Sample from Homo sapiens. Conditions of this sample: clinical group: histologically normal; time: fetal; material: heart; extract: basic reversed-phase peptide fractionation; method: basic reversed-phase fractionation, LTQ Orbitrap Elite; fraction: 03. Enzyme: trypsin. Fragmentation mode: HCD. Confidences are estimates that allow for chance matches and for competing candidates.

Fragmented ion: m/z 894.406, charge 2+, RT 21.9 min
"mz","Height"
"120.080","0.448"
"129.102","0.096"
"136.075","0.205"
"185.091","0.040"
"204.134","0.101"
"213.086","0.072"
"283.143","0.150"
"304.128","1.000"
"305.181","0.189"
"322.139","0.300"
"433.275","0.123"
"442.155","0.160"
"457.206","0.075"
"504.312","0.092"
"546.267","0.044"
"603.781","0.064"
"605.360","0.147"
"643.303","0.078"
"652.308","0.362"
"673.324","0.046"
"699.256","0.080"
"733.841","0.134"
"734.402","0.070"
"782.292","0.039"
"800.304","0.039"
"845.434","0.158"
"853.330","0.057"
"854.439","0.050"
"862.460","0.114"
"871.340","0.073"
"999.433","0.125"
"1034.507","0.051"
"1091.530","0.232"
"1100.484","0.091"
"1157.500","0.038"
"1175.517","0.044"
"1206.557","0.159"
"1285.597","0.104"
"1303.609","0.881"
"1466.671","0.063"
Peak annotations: y2 +GK = 204.13; y3 +T = 305.18; y4 +K = 433.28; y5 +A = 504.31; y6 +T = 605.36; y7 +E = 734.40; y8 +Q = 862.46; y10 +GD = 1034.51; y11 +G = 1091.53; y11++ = 546.27; y12 +D = 1206.56; y12++ = 603.78; y13 +P = 1303.61; y13++ = 652.31; y14 +Y = 1466.67; y14++ = 733.84; b3 +SSF = 322.14; y1-H2O = 129.10; y8-NH3 = 845.43; y13-H2O = 1285.60; y13-H2O++ = 643.30; b3-H2O = 304.13; int(PD-CO) = 185.09; int(PD) = 213.09; int(PDGGD) = 442.16; immonium F = 120.08; immonium Y = 136.08
Candidate sequences:
1. SSFYPDGGDQETAKTGK (confidence 99%)
Molecular formula: C76H114N20O30
Calculated mass: 1786.8010 Da
Protein match: Bcl-2-associated transcription factor 1 (BCLAF1, Q9NYF8)
Residues the ladder does not order: S1-F3, G8-D9, G16-K17